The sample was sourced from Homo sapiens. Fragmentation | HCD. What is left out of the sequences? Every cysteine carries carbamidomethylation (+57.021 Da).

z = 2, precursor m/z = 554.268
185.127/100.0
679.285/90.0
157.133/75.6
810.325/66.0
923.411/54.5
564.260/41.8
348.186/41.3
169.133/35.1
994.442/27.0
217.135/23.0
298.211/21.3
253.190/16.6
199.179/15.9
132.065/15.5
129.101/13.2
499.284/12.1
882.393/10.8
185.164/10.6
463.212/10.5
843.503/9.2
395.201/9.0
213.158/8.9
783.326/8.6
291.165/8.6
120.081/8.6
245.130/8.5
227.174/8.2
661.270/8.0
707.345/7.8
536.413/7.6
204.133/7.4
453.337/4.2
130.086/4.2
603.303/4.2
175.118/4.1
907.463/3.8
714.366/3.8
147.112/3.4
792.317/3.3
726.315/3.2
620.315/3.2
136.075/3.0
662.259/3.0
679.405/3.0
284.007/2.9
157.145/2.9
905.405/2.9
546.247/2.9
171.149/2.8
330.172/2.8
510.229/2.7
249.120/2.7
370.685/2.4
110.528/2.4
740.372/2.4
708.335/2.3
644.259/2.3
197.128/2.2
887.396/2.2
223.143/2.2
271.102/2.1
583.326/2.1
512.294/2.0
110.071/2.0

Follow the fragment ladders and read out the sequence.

The neutral mass is 1106.521 Da for the 2+ precursor at m/z 554.268.

y ladder, read from the C-terminal end, beginning with water plus a proton (19.018):
y1 147.112: +128.094 = K
y2 204.133: +57.021 = G
y3 291.165: +87.032 = S
y4 348.186: +57.021 = G
y5 463.212: +115.026 = D
y6 564.260: +101.048 = T
y7 679.285: +115.025 = D
y8 810.325: +131.040 = M
y9 923.411: +113.086 = L/I
y10 994.442: +71.031 = A
End of the y ladder to MH+: 113.09 = L/I

b ladder from the N-terminus, baseline proton = 1.007:
b2 185.127: +184.120 = a mass that would fit A + L/I
b3 298.211: +113.084 = L/I

IALMDTDGSGK, calculated mass 1106.528 Da, is the peptide that was matched. These steps cannot tell L from I.

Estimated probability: 99%
Annotated peaks: y1 at 147.112 | y2 at 204.133 | y3 at 291.165 | y4 at 348.186 | y5 at 463.212 | y6 at 564.260 | y7 at 679.285 | y8 at 810.325 | y9 at 923.411 | y10 at 994.442 | b2 at 185.127 | b3 at 298.211 | y1-H2O at 129.101 | y1-NH3 at 130.086 | y4-H2O at 330.172 | y6-H2O at 546.247 | y7-H2O at 661.270 | y7-NH3 at 662.259 | y8-H2O at 792.317 | y9-H2O at 905.405 | a2 at 157.133 | int(LM-CO) at 217.135 | int(LM) at 245.130